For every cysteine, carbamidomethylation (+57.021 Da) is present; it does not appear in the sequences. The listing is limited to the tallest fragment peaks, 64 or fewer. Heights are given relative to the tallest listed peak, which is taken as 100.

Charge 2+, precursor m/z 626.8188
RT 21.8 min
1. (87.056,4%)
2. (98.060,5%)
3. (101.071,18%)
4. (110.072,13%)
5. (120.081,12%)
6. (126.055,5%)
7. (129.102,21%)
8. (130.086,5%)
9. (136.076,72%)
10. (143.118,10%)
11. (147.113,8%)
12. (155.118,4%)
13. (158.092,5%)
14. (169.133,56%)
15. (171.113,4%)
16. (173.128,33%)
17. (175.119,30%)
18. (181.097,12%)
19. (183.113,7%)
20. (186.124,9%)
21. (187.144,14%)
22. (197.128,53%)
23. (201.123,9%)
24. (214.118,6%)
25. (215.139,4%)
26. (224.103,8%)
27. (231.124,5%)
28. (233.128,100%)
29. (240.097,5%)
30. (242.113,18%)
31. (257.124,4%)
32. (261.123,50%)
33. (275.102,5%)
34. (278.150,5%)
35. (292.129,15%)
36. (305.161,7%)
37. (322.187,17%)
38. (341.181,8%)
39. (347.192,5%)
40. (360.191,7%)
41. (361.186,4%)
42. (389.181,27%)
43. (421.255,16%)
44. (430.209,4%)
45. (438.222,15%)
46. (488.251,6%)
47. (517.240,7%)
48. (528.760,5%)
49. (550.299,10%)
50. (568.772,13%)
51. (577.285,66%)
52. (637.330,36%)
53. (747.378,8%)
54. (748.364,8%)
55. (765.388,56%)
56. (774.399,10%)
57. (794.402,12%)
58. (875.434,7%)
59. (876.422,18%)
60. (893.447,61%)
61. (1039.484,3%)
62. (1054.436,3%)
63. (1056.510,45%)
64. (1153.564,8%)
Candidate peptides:
1) VPYQQSEVFR (very high)
Theoretical neutral mass: 1251.6248 Da; Mass error: -1.4 ppm; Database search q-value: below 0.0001; Protein: Iron-regulated protein (VSAL_I1786, B6EN60); Precursor neutral mass: 1251.623 Da; Residues the ladder does not order: none
Annotated peaks:
1. (87.056,4%) none
2. (98.060,5%) none
3. (101.071,18%) Q immonium
4. (110.072,13%) none
5. (120.081,12%) F immonium
6. (126.055,5%) none
7. (129.102,21%) none
8. (130.086,5%) none
9. (136.076,72%) Y immonium
10. (143.118,10%) none
11. (147.113,8%) none
12. (155.118,4%) none
13. (158.092,5%) y1-NH3
14. (169.133,56%) a2
15. (171.113,4%) none
16. (173.128,33%) none
17. (175.119,30%) y1
18. (181.097,12%) none
19. (183.113,7%) none
20. (186.124,9%) none
21. (187.144,14%) none
22. (197.128,53%) b2
23. (201.123,9%) none
24. (214.118,6%) none
25. (215.139,4%) none
26. (224.103,8%) none
27. (231.124,5%) none
28. (233.128,100%) int(PY-CO)
29. (240.097,5%) none
30. (242.113,18%) none
31. (257.124,4%) int(QQ)
32. (261.123,50%) int(PY)
33. (275.102,5%) none
34. (278.150,5%) none
35. (292.129,15%) int(YQ)
36. (305.161,7%) y2-NH3
37. (322.187,17%) y2
38. (341.181,8%) none
39. (347.192,5%) none
40. (360.191,7%) b3
41. (361.186,4%) none
42. (389.181,27%) int(PYQ)
43. (421.255,16%) y3
44. (430.209,4%) none
45. (438.222,15%) y7-H2O²⁺
46. (488.251,6%) b4
47. (517.240,7%) int(PYQQ)
48. (528.760,5%) y8²⁺
49. (550.299,10%) y4
50. (568.772,13%) y9-NH3²⁺
51. (577.285,66%) y9²⁺
52. (637.330,36%) y5
53. (747.378,8%) y6-H2O
54. (748.364,8%) y6-NH3
55. (765.388,56%) y6
56. (774.399,10%) none
57. (794.402,12%) none
58. (875.434,7%) y7-H2O
59. (876.422,18%) y7-NH3
60. (893.447,61%) y7
61. (1039.484,3%) y8-NH3
62. (1054.436,3%) none
63. (1056.510,45%) y8
64. (1153.564,8%) y9

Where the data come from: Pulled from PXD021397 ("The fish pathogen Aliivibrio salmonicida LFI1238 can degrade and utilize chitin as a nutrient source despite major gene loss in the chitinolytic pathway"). Sample organism: Aliivibrio salmonicida LFI1238. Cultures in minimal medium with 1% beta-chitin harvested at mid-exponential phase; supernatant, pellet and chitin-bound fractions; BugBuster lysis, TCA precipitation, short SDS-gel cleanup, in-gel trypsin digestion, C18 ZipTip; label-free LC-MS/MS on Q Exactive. Experimental condition: strain: LFI1238; medium: minimal medium with 1% beta-chitin as sole carbon source; time: mid-exponential phase. enzyme=trypsin. Run on Q Exactive, fragmented with HCD.